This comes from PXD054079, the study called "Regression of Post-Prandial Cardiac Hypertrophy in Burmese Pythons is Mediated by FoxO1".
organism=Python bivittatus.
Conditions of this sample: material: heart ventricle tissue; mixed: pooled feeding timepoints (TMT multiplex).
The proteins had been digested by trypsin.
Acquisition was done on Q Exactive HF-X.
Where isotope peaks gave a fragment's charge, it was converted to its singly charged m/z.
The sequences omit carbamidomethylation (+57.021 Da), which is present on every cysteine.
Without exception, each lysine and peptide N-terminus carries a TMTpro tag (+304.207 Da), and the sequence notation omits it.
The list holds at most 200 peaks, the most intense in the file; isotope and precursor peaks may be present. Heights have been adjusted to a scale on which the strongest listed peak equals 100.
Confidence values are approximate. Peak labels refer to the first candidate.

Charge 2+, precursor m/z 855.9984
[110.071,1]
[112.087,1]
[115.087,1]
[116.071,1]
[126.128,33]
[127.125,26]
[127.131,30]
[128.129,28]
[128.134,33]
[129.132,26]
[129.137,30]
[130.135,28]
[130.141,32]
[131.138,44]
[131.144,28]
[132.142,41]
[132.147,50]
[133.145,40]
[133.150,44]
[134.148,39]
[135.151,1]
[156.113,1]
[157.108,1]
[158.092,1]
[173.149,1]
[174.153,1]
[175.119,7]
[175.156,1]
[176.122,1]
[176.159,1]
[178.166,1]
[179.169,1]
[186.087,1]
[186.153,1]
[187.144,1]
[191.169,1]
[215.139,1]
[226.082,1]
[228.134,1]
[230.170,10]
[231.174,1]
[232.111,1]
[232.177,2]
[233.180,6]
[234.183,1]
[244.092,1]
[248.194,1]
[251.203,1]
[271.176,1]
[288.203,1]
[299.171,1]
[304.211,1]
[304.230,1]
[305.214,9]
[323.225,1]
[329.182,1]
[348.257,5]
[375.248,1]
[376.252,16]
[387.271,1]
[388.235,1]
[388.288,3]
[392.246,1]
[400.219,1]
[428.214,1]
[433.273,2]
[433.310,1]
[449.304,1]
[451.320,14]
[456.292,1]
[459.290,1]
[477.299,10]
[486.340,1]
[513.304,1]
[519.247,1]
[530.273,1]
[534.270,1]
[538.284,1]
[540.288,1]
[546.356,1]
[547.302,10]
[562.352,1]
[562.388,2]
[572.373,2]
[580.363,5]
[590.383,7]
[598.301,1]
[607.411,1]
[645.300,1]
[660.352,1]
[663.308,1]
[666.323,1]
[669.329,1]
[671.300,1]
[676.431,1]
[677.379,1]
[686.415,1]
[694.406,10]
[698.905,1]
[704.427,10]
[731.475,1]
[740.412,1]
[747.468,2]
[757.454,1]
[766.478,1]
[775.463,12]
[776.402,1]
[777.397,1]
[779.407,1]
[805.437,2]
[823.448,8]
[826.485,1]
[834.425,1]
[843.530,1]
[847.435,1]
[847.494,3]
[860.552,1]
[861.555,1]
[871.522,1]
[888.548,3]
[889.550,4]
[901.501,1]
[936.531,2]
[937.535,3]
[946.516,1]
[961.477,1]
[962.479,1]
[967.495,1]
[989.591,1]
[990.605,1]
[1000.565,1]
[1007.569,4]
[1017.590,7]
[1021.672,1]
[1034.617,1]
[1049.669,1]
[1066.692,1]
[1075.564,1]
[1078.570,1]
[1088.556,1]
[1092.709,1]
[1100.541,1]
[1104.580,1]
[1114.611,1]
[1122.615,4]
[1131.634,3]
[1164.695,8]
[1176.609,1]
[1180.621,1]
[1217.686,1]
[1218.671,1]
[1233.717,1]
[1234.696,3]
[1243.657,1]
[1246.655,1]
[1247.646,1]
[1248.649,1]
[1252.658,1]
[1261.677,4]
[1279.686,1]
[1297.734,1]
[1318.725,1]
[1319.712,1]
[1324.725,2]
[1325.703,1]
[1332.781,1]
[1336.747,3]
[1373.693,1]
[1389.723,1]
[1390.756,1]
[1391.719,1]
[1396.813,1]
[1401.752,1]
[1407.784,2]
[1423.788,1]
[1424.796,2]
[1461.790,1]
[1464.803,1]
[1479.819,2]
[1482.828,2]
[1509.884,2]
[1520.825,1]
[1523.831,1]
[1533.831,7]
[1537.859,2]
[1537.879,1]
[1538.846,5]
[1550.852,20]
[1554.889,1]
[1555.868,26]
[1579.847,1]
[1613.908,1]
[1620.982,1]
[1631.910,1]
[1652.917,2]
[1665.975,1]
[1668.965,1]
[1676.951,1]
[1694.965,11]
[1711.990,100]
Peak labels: 451.32 -> y1 | 580.36 -> y2 | 694.41 -> y3 | 823.45 -> y4 | 936.53 -> y5 | 1007.57 -> y6 | 1234.70 -> y8 | 376.25 -> b1 | 477.30 -> b2 | 590.38 -> b3 | 704.43 -> b4 | 775.46 -> b5 | 888.55 -> b6 | 1017.59 -> b7 | 1131.63 -> b8 | 433.31 -> y1-H2O | 562.35 -> y2-H2O | 677.38 -> y3-NH3 | 805.44 -> y4-H2O | 1104.58 -> y7-NH3 | 1318.73 -> y9-NH3 | 459.29 -> b2-H2O | 572.37 -> b3-H2O | 686.42 -> b4-H2O | 757.45 -> b5-H2O | 871.52 -> b6-NH3 | 1000.57 -> b7-NH3 | 1114.61 -> b8-NH3 | 1243.66 -> b9-NH3 | 348.26 -> a1 | 449.30 -> a2 | 562.39 -> a3 | 676.43 -> a4 | 747.47 -> a5 | 860.55 -> a6 | 989.59 -> a7 | 299.17 -> int LNA | 329.18 -> int TLN | 400.22 -> int TLNA | 428.21 -> int NALE | 305.21 -> cleaved tag | 126.13 -> reporter ion | 127.13 -> reporter ion | 127.13 -> reporter ion | 128.13 -> reporter ion | 128.13 -> reporter ion | 129.13 -> reporter ion | 129.14 -> reporter ion | 130.14 -> reporter ion | 130.14 -> reporter ion | 131.14 -> reporter ion | 131.14 -> reporter ion | 132.14 -> reporter ion | 132.15 -> reporter ion | 133.15 -> reporter ion | 133.15 -> reporter ion | 134.15 -> reporter ion | 135.15 -> reporter ion
Call: ATLNALENEK (prob. 99%)
PTMs: only the fixed ones
Molecular formula: C62[13C]14H129N15[15N]4O24
Matched intensity: 70%
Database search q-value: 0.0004
Source protein: Medium-chain acyl-CoA ligase ACSF2, mitochondrial (LOC103057323, A0A9F2RDH4)
Organism: Python bivittatus
Precursor neutral mass: 1709.982 Da
Stretches of unproven order: none